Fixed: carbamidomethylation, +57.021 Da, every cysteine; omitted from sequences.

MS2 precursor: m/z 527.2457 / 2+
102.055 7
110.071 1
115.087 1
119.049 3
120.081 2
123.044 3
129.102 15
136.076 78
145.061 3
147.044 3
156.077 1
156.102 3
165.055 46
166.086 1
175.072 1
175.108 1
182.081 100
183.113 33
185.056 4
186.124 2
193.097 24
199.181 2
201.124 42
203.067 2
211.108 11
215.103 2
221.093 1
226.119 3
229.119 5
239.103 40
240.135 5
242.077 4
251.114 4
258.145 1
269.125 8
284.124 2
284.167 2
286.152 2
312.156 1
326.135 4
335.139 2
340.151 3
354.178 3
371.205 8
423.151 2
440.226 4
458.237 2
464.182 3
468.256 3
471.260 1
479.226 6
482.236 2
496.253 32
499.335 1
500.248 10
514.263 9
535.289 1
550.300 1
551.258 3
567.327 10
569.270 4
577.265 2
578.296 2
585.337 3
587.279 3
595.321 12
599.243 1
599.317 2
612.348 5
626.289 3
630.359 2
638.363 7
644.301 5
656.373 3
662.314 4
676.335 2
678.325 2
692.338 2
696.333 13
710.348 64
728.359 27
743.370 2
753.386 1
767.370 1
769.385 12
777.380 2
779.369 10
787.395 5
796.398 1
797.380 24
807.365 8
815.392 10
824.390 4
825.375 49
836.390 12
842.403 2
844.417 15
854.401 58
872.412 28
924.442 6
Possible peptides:
#1 EVERVDSGY - 0.99
PTMs: none | Chemical formula: C44H68N12O18 | Precursor error: -0.6 ppm | Bond coverage: 7 of 8 | Protein match: Probable glutaryl-CoA dehydrogenase, mitochondrial (F54D5.7, Q20772) | Neutral mass: 1052.477 Da | Cleavage: one end was not made by the enzyme
Fragment matches:
102.055 a1
136.076 imm. Y
145.061 internal SG
175.072 internal DS-CO
182.081 y1
185.056 internal DS-H2O
201.124 a2
203.067 internal DS
211.108 b2-H2O
215.103 internal VD
221.093 y2-H2O
229.119 b2
239.103 y2
286.152 internal ER
326.135 y3
340.151 b3-H2O
371.205 internal RVD
423.151 y4-H2O
458.237 internal RVDS
496.253 b4-H2O
500.248 internal ERVD
514.263 b4
595.321 b5-H2O
678.325 y6-H2O
696.333 y6
710.348 b6-H2O
728.359 b6
787.395 a7
797.380 b7-H2O
807.365 y7-H2O
815.392 b7
825.375 y7
844.417 a8
854.401 b8-H2O
872.412 b8
924.442 y8

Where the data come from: Sample origin: Caenorhabditis elegans. Sample conditions: strain: syp-4::ha(ie29); gfp::cosa-1(meIs8); genotype: HA-tagged SYP-4, GFP-tagged COSA-1; material: meiotic nuclei from germline; time: young adult (48 hours after L1); medium: peptone-enriched nematode growth medium with E. coli OP50; treatment: bait: anti-HA antibody (SYP-4::HA); extract: anti-HA immunoprecipitation, in-gel digestion. Digested with chymotrypsin.